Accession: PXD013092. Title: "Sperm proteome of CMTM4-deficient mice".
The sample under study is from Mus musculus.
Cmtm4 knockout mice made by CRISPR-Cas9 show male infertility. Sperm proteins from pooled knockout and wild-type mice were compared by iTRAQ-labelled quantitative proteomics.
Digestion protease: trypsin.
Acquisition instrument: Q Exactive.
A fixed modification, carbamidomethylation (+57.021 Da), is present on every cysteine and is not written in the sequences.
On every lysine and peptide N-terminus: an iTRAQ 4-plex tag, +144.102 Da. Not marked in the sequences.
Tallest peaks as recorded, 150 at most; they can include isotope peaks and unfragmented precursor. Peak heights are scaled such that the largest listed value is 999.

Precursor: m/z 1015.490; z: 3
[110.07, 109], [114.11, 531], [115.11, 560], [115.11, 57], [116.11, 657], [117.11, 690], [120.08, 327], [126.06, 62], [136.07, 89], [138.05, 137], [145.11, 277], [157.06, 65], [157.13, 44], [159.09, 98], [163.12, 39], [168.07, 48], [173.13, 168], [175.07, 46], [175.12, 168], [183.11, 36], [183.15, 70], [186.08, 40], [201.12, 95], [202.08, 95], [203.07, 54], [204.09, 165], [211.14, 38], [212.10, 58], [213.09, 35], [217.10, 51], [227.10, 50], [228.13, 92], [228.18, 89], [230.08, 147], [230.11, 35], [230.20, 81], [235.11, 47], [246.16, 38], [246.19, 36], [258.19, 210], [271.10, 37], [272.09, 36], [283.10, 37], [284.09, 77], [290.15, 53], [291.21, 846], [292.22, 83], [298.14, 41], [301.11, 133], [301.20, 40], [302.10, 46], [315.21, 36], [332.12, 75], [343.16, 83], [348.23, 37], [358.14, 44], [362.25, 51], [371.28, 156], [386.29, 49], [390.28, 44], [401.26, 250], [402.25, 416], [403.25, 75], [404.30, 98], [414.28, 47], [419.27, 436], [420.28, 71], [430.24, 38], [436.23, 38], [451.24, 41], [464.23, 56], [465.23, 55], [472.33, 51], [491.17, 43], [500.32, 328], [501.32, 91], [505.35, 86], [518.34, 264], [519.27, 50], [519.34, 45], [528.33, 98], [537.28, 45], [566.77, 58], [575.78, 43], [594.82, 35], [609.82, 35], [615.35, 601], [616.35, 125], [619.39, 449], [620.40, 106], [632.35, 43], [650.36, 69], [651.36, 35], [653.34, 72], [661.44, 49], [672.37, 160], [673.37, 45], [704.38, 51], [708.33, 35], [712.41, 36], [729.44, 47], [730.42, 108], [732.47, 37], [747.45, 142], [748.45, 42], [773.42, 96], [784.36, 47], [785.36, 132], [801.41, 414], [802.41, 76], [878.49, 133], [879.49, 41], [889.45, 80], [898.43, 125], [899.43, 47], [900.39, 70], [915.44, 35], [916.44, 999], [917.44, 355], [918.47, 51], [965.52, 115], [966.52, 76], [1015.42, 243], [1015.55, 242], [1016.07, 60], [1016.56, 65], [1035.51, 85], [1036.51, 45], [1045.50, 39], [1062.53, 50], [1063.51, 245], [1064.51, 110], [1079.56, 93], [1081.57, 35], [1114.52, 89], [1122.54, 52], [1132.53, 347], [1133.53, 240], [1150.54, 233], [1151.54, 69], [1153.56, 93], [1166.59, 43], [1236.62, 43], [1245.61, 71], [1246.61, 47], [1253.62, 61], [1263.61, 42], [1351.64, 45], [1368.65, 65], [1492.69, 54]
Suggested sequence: LLEDGEDFSLNDALDSSNSMQTVQK
Est. probability: 99%
Alternative assignments: none in contention
Chemical formula: C122[13C]6H206N32[15N]2O49S
Bonds covered: 22 of 24
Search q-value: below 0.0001
Source protein: Keratin, type I cytoskeletal 18 (Krt18, P05784)
Protein positions: 376-400
Organism: Mus musculus
Measured neutral mass: 3043.448 Da
Fragment assignments:
reporter: 114.11
reporter: 115.11
reporter: 115.11
reporter: 116.11
reporter: 117.11
Imm-F: 120.08
intact tag: 145.11
internal SS-H2O: 157.06
internal SL-CO: 173.13
internal SS: 175.07
internal SL-H2O: 183.11
internal SL: 201.12
internal SN: 202.08
internal DS: 203.07
internal QT-H2O: 212.10
internal FS-H2O: 217.10
internal LN: 228.13
internal ND: 230.08
internal QT: 230.11
a1: 230.20
internal FS: 235.11
b1: 258.19
internal EDG-H2O: 284.09
y1: 291.21
y1 M+1: 292.22
internal NDA: 301.11
internal EDG: 302.10
internal LND: 343.16
b2: 371.28
y2-H2O: 401.26
y2-NH3: 402.25
y2-NH3 M+1: 403.25
y2: 419.27
y2 M+1: 420.28
a3: 472.33
b3: 500.32
b3 M+1: 501.32
y3: 518.34
y3 M+1: 519.34
b4: 615.35
b4 M+1: 616.35
y4: 619.39
y4 M+1: 620.40
b5: 672.37
b5 M+1: 673.37
y5-H2O: 729.44
y5-NH3: 730.42
y5: 747.45
y5 M+1: 748.45
a6: 773.42
b6: 801.41
b6 M+1: 802.41
y6: 878.49
y6 M+1: 879.49
b7-H2O: 898.43
b7-H2O M+1: 899.43
b7: 916.44
b7 M+1: 917.44
y7: 965.52
y7 M+1: 966.52
a8: 1035.51
a8 M+1: 1036.51
b8-H2O: 1045.50
y8-NH3: 1062.53
b8: 1063.51
b8 M+1: 1064.51
y8: 1079.56
y19²⁺: 1122.54
b9-H2O: 1132.53
b9-H2O M+1: 1133.53
b9: 1150.54
b9 M+1: 1151.54
y9: 1166.59
b10-H2O: 1245.61
b10-H2O M+1: 1246.61
y10: 1253.62
b10: 1263.61
y11-NH3: 1351.64
y11: 1368.65
b12: 1492.69